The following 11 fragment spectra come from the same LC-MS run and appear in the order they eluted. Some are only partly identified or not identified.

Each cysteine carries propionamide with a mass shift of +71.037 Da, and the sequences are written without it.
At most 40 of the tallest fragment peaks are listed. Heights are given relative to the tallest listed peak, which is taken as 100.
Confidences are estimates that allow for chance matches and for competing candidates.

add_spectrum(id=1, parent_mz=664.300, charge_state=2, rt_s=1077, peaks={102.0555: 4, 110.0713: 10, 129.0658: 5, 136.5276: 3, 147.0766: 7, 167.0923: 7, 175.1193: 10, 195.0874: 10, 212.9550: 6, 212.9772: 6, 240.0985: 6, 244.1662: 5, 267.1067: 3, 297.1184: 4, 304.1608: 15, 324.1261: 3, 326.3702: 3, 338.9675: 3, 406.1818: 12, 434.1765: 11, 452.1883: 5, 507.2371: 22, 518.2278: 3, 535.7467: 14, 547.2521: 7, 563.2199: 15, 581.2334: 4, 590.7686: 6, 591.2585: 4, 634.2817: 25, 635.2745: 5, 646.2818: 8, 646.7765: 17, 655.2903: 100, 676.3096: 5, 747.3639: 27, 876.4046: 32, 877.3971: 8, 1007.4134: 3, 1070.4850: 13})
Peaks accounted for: 102.0555 (a1) | 110.0713 (imm H) | 167.0923 (internal-GH-CO) | 175.1193 (y1) | 195.0874 (internal-GH) | 240.0985 (b2-H2O) | 267.1067 (internal-HE) | 297.1184 (b3-H2O) | 304.1608 (y2) | 434.1765 (b4-H2O) | 452.1883 (b4) | 507.2371 (y8++) | 535.7467 (y9++) | 547.2521 (y4) | 563.2199 (b5-H2O) | 581.2334 (b5) | 590.7686 (y10-H2O++) | 591.2585 (y10-NH3++) | 634.2817 (y5) | 655.2903 (precursor-H2O++) | 676.3096 (b6-H2O) | 747.3639 (y6) | 876.4046 (y7) | 1007.4134 (b9-NH3) | 1070.4850 (y9)
Candidate: EQGHELSNEER (secure)
Elemental formula: C52H82N18O23
Share of listed intensity explained: 79%
Organism: Bos taurus
Measured neutral mass: 1326.585 Da
Cleavage: one end was not made by the enzyme
Order not fixed by the main ion series: E1-Q2, N8-E9

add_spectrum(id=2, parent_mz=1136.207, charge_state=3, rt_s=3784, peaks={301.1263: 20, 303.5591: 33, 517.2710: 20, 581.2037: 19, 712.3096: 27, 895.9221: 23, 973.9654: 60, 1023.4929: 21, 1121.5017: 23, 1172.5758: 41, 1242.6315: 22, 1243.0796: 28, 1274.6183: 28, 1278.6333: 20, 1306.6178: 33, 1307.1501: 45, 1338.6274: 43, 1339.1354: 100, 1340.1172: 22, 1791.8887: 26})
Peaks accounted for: 301.1263 (b3) | 517.2710 (y4) | 712.3096 (b8-NH3) | 895.9221 (y16++) | 973.9654 (y18++) | 1023.4929 (y19++) | 1121.5017 (y9) | 1172.5758 (y23++) | 1274.6183 (y25++) | 1338.6274 (y27++) | 1339.1354 (y27++ 13C)
Candidate: GGWGSGNLGAGM(ox)AGGLVGVGGIQGEKETMQDLNDR as its M+2 isotope (probable)
Elemental formula: C140H226N44O51S2
Share of listed intensity explained: 62%
Organism: Bos taurus
Measured neutral mass: 3405.599 Da (M+2 peak)
Order not fixed by the main ion series: G1-W3, G4-L8, G9-A10, G11-M12, A13-L16, G18-V19, G20-K26, E27-D31, L32-R35

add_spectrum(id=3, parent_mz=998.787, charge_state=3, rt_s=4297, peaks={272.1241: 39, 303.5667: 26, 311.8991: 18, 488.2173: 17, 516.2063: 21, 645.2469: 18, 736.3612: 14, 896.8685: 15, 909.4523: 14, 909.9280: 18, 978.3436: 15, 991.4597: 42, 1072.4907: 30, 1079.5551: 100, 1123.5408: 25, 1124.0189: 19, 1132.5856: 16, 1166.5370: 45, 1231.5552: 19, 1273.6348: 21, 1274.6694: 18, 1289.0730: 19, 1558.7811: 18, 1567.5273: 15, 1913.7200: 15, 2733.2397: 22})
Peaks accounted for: 272.1241 (b3) | 516.2063 (b5-NH3) | 645.2469 (b6-NH3) | 736.3612 (y6) | 909.9280 (y16++) | 991.4597 (y17++) | 1079.5551 (y9) | 1231.5552 (y21++) | 1273.6348 (y11) | 1558.7811 (y14)
Candidate: VGDFNESTYYMEGN(deam)LGHPVFQTQFGR (favoured); alternatively VGDFNESTYYMEGNLGHPVFQTQFGR as its M+1 isotope (outside chance)
The extra dalton could be deamidation or an isotope peak.
Organism: Bos taurus
Measured neutral mass: 2993.339 Da

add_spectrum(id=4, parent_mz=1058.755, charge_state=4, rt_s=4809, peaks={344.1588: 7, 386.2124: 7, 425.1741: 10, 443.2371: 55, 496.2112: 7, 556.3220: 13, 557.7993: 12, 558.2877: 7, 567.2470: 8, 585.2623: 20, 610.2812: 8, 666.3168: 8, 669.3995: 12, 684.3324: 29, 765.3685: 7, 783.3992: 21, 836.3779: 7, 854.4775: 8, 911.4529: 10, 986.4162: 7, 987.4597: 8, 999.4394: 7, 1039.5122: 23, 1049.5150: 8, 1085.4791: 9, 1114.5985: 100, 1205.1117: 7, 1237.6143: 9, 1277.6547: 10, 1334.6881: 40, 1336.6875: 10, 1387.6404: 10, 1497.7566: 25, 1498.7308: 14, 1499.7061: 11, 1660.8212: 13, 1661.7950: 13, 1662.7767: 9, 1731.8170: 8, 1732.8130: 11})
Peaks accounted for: 386.2124 (y3) | 425.1741 (b6-H2O) | 443.2371 (y4) | 496.2112 (b7-H2O) | 556.3220 (y5) | 557.7993 (y10++) | 567.2470 (b8-H2O) | 585.2623 (b8) | 666.3168 (b9-H2O) | 669.3995 (y6) | 684.3324 (b9) | 783.3992 (b10) | 854.4775 (y8) | 911.4529 (b11) | 1039.5122 (b12) | 1114.5985 (y10) | 1277.6547 (y11) | 1334.6881 (y12) | 1497.7566 (y13) | 1660.8212 (y14) | 1731.8170 (y15) | 1732.8130 (y15 13C)
Candidate: GGGAAEAAVVQQPSYVYSCDPYTLAYYGYPYNALIGPNR as its M+2 isotope (probable)
Elemental formula: C193H277N47O59S
Share of listed intensity explained: 74%
Measured neutral mass: 4230.991 Da (M+2 peak)
Order not fixed by the main ion series: G1-A8, P13-L24, P30-Y31, N32-A33, P37-R39

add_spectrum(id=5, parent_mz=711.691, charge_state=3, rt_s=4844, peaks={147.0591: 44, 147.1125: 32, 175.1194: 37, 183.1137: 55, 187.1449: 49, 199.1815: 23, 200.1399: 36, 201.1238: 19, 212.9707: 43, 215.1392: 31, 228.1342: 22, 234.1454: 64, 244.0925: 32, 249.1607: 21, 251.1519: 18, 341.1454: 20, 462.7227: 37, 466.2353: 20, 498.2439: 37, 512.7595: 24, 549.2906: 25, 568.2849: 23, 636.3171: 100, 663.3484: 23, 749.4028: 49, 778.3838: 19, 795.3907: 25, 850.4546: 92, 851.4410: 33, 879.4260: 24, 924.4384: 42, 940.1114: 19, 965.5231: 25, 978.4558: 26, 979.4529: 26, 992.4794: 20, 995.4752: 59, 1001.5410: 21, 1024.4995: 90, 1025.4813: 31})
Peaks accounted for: 147.1125 (y1) | 183.1137 (internal-LS-H2O) | 187.1449 (internal-TL-CO) | 200.1399 (a3) | 201.1238 (internal-LS) | 215.1392 (internal-TL) | 228.1342 (b3) | 234.1454 (y2) | 244.0925 (internal-NE) | 341.1454 (internal-AGPD) | 512.7595 (y9++) | 549.2906 (y5) | 636.3171 (y6) | 663.3484 (b8-H2O) | 749.4028 (y7) | 778.3838 (b9-NH3) | 795.3907 (b9) | 850.4546 (y8) | 924.4384 (b10) | 978.4558 (b11-NH3) | 979.4529 (b11-NH3 13C) | 995.4752 (b11) | 1024.4995 (y9)
Candidate: VGAGPDAINEALCTLSSEVSK as its M+1 isotope (secure)
Elemental formula: C89H150N24O34S
Share of listed intensity explained: 67%
Organism: Bos taurus
Measured neutral mass: 2132.051 Da (M+1 peak)
Order not fixed by the main ion series: V1-A3, G4-N9, S17-V19

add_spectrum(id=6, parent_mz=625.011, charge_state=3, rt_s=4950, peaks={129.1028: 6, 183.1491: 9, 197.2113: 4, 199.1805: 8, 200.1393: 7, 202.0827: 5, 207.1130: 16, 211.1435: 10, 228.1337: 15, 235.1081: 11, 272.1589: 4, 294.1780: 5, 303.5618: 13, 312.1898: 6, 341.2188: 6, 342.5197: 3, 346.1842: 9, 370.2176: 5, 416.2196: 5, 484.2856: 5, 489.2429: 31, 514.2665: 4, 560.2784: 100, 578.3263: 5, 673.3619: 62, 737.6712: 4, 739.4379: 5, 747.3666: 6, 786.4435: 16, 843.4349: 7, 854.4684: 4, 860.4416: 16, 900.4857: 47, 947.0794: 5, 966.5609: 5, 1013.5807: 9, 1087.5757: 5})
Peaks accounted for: 183.1491 (internal-PL-CO) | 200.1393 (internal-NL-CO) | 202.0827 (internal-SN) | 207.1130 (a2) | 211.1435 (internal-PL) | 228.1337 (internal-NL) | 235.1081 (b2) | 312.1898 (internal-PLT) | 341.2188 (internal-NLI) | 346.1842 (y3) | 489.2429 (y4) | 560.2784 (y5) | 673.3619 (y6) | 747.3666 (b7) | 786.4435 (y7) | 843.4349 (b8-NH3) | 854.4684 (y16-H2O++) | 860.4416 (b8) | 900.4857 (y8) | 1013.5807 (y9) | 1087.5757 (b10)
Candidate: FSPLTSNLINLLAE(me)NGR (probable)
Elemental formula: C83H137N23O26
Share of listed intensity explained: 82%
Measured neutral mass: 1872.011 Da
Order not fixed by the main ion series: F1-S2, P3-N7, N15-R17

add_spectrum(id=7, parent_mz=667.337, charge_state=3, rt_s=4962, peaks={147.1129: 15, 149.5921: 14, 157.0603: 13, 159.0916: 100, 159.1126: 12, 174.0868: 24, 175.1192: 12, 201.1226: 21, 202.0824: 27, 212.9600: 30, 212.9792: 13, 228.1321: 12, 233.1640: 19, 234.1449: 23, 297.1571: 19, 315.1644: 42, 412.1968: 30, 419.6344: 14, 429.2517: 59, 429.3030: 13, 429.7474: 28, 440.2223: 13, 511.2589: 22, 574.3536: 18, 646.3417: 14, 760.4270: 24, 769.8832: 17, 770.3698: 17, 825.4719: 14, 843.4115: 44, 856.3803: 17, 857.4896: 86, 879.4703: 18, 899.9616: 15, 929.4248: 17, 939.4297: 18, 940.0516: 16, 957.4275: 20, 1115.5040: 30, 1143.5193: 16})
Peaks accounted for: 147.1129 (y1) | 159.0916 (imm W) | 174.0868 (a2) | 201.1226 (internal-SL) | 202.0824 (b2) | 228.1321 (internal-QV) | 234.1449 (y2) | 297.1571 (b3-H2O) | 315.1644 (b3) | 412.1968 (internal-PWQ) | 429.2517 (y7++) | 574.3536 (y5) | 760.4270 (y6) | 769.8832 (y13++) | 843.4115 (y14++) | 856.3803 (b8) | 857.4896 (y7) | 899.9616 (y15++) | 957.4275 (b9) | 1143.5193 (b10)
Candidate: NSLFGSVETWPWQVLSK with a sodium ion in place of a proton (+21.982 Da); the site is not settled (probable)
Measured neutral mass: 1998.989 Da

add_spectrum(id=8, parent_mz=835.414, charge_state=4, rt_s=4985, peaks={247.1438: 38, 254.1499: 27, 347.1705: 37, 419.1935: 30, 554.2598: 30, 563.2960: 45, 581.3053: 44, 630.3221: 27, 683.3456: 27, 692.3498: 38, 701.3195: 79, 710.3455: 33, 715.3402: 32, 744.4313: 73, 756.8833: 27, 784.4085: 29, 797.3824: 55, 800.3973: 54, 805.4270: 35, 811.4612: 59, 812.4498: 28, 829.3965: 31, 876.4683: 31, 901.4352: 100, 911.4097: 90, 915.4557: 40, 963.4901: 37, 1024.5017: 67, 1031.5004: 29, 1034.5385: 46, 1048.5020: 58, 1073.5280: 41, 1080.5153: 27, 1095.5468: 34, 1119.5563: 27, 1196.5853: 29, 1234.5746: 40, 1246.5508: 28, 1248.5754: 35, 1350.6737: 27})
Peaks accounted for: 247.1438 (b2) | 563.2960 (y5) | 692.3498 (y6) | 797.3824 (y21+++) | 805.4270 (y7) | 876.4683 (y8) | 963.4901 (y9) | 1034.5385 (y10)
Candidate: VFDSGVMVIELQSHKEEEM(ox)VASALETVSEK as its M+1 isotope (uncertain); alternatively VFDSGVM(ox)VIELQSHKEEEMVASALETVSEK as its M+1 isotope (uncertain)
Localization is not certain.
Organism: Bos taurus
Measured neutral mass: 3337.627 Da (M+1 peak)

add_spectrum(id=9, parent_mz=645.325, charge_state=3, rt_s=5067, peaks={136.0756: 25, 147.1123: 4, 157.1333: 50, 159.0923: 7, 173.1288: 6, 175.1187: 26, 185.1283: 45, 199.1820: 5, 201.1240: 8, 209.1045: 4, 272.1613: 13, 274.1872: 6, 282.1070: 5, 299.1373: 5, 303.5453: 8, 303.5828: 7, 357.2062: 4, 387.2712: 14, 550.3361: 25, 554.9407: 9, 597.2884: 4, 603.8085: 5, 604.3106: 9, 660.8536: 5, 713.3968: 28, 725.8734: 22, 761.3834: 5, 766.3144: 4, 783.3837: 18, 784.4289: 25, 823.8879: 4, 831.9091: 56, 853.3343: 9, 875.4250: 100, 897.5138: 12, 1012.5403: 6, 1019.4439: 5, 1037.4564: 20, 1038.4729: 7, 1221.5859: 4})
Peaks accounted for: 136.0756 (imm Y) | 157.1333 (a2) | 173.1288 (internal-LS-CO) | 175.1187 (y1) | 185.1283 (b2) | 201.1240 (internal-LS) | 272.1613 (b3) | 274.1872 (y2) | 357.2062 (y5++) | 387.2712 (y3) | 550.3361 (y4) | 554.9407 (y14+++) | 603.8085 (y10++) | 713.3968 (y5) | 725.8734 (y12++) | 783.3837 (y13++) | 784.4289 (y6) | 831.9091 (y14++) | 875.4250 (y15++) | 897.5138 (y7) | 1019.4439 (b10-H2O) | 1037.4564 (b10) | 1221.5859 (b12)
Candidate: ALSPDMLATDLAYYLVR and a sodium ion in place of a proton (+21.982 Da), position not fixed by the fragments (probable)
Organism: Bos taurus
Measured neutral mass: 1932.953 Da

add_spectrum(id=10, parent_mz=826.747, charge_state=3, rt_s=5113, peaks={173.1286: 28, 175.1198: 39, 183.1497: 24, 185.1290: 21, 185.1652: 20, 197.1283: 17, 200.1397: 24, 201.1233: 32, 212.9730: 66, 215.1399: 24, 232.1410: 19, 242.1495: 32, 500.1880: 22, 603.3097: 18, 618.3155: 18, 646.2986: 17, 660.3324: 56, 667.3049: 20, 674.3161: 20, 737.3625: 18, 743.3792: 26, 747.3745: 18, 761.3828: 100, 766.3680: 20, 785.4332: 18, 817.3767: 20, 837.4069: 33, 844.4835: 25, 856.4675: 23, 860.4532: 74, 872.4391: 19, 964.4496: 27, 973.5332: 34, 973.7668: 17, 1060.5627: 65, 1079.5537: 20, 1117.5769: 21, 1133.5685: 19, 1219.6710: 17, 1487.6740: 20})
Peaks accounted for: 173.1286 (internal-SI-CO) | 175.1198 (y1) | 201.1233 (internal-SI) | 232.1410 (y2) | 500.1880 (b5-NH3) | 603.3097 (y5) | 660.3324 (y6) | 743.3792 (b7) | 761.3828 (y7) | 856.4675 (b8) | 860.4532 (y8) | 973.5332 (y9) | 1060.5627 (y10) | 1487.6740 (b14-H2O)
Candidate: QAADMILLDDNFASIVTGVE(me)EGR (outside chance); alternatively QAADMILLDDNFASIVTGVEE(me)GR (outside chance)
Localization is not certain.
Measured neutral mass: 2477.219 Da

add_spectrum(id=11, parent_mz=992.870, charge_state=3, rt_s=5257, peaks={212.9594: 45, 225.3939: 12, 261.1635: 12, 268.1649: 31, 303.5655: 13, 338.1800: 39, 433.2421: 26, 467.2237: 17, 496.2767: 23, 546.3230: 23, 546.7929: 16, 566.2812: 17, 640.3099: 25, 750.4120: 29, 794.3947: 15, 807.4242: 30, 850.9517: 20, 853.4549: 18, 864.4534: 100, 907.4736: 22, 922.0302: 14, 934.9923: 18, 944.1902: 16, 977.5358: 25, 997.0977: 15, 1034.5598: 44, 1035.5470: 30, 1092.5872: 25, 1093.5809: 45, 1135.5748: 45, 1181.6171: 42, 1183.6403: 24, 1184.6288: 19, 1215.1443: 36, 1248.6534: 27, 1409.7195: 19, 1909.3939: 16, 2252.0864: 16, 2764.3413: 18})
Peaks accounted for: 268.1649 (b3-H2O) | 338.1800 (y2) | 433.2421 (b4) | 467.2237 (y3) | 496.2767 (internal-PGIID) | 546.3230 (b5) | 750.4120 (y6) | 807.4242 (y7) | 864.4534 (y8) | 977.5358 (y9) | 1034.5598 (y10) | 1181.6171 (y11) | 1215.1443 (y24++) | 1409.7195 (y13)
Candidate: ATLFLPPGSGPFPGIIDIFGIGGGLLEYR as its M+2 isotope (probable)
Elemental formula: C143H216N32O37
Share of listed intensity explained: 47%
Measured neutral mass: 2975.588 Da (M+2 peak)
Order not fixed by the main ion series: A1-F4, P6-I16, D17-I18, G24-L26, Y28-R29

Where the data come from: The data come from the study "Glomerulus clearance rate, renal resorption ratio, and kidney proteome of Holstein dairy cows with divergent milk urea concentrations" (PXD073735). Species sampled: Bos taurus. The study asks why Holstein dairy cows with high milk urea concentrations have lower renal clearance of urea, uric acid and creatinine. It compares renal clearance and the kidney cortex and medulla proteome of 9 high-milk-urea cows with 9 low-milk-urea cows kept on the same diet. Sample conditions: strain: German Holstein; material: kidney cortex and medulla; medium: total mixed ration, 15% crude protein. Protein cleavage by trypsin. MS instrument: Q Exactive HF.